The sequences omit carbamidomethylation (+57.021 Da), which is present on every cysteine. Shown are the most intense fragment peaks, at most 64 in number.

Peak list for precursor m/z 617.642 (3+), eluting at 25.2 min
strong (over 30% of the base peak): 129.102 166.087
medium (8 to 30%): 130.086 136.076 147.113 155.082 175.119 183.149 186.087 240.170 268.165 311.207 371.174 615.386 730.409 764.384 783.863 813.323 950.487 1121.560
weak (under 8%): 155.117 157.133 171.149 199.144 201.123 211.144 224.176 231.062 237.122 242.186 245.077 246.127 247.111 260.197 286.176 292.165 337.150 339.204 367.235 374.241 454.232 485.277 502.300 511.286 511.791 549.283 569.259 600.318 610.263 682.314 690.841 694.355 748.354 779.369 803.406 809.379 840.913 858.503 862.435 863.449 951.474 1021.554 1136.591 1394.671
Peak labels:
147.11  y1 +K
260.20  y2 +L
374.24  y3 +N
502.30  y4 +Q
615.39  y5 +I
730.41  y6 +D
858.50  y7 +K
1021.55  y8 +Y
511.29  y8^2
1136.59  y9 +D
690.84  y11^2 +DE
748.35  y12^2 +D
783.86  y13^2 +A
129.10  y1-H2O
130.09  y1-NH3
242.19  y2-H2O
485.28  y4-NH3
682.31  y11-NH3^2
268.17  b2-NH3
339.20  b3-NH3
454.23  b4-NH3
569.26  b5-NH3
813.32  b7-NH3
610.26  b10-NH3^2
136.08  immonium Y
511.79  y8^2 13C
Sequences that fit:
1. (+43.01)-KLADDEDYKDIQNLK (firm)
Molecular formula: C79H127N21O30; Calculated mass: 1849.9058 Da; Protein match: Spectrin alpha chain, erythrocytic 1 (SPTA1, P02549); Species: Homo sapiens; Observed mass: 1849.904 Da; Order not fixed by the main ion series: K1-L2, D5-E6

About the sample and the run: The sample analysed here came from Homo sapiens. The sample: material: lung tissue; clinical group: adjacent non-tumor lung; method: label-free LC-MS/MS, Q Exactive, basic reversed-phase fractionation; fraction: bRPLC fraction 02. Peptides were produced with trypsin as the protease. Fragmentation type: HCD.